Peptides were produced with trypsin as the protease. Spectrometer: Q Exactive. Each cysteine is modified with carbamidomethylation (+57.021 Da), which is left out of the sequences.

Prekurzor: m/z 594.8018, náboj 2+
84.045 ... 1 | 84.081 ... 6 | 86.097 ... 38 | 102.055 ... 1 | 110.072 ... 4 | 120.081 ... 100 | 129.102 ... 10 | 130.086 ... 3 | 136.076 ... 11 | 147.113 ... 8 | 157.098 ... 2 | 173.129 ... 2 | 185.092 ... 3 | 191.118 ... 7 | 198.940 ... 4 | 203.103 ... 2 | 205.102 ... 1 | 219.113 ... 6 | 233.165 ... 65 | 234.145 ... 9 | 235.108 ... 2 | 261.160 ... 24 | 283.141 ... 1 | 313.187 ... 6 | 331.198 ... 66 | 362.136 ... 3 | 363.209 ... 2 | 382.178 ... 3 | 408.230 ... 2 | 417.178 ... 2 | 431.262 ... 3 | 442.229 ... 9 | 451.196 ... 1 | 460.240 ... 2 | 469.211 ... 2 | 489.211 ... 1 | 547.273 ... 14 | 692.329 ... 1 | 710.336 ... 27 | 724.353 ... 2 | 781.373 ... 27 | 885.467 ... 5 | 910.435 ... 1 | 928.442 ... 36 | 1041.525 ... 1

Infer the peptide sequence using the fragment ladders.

At charge 2+, a precursor m/z of 594.8018 gives a neutral mass of 1187.589 Da.

y series (read from the C-terminus; start 19.018, water plus a proton):
y1 147.113: +128.095 = K
y2 234.145: +87.032 = S
y3 331.198: +97.053 = P
y4 460.240: +129.042 = E
y5 547.273: +87.033 = S
y6 710.336: +163.063 = Y
y7 781.373: +71.037 = A
y8 928.442: +147.069 = F
y9 1041.525: +113.083 = L/I
MH+ - last y ion: 147.07 = F

The b ions, taken from the N-terminus, build up from a proton (1.007):
b2 261.160: +260.153 = a gap that fits F + L/I (order open)
b3 408.230: +147.070 = F

Match: FLFAYSEPSK, calculated mass 1187.586 Da. The ladders do not distinguish L from I.

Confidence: 0.99
Peaks accounted for:
* 147.113 = y1+
* 234.145 = y2+
* 331.198 = y3+
* 460.240 = y4+
* 547.273 = y5+
* 710.336 = y6+
* 781.373 = y7+
* 928.442 = y8+
* 1041.525 = y9+
* 261.160 = b2+
* 408.230 = b3+
* 129.102 = y1-H2O+
* 130.086 = y1-NH3+
* 313.187 = y3-H2O+
* 442.229 = y4-H2O+
* 692.329 = y6-H2O+
* 910.435 = y8-H2O+
* 233.165 = a2+
* 157.098 = internal PS-CO
* 185.092 = internal PS
* 191.118 = internal FA-CO
* 219.113 = internal FA
* 235.108 = internal AY
* 382.178 = internal FAY
* 469.211 = internal FAYS
* 84.045 = imm(E-H2O)
* 84.081 = imm(K-NH3)
* 86.097 = imm(L/I)
* 102.055 = imm(E)
* 120.081 = imm(F)
* 136.076 = imm(Y)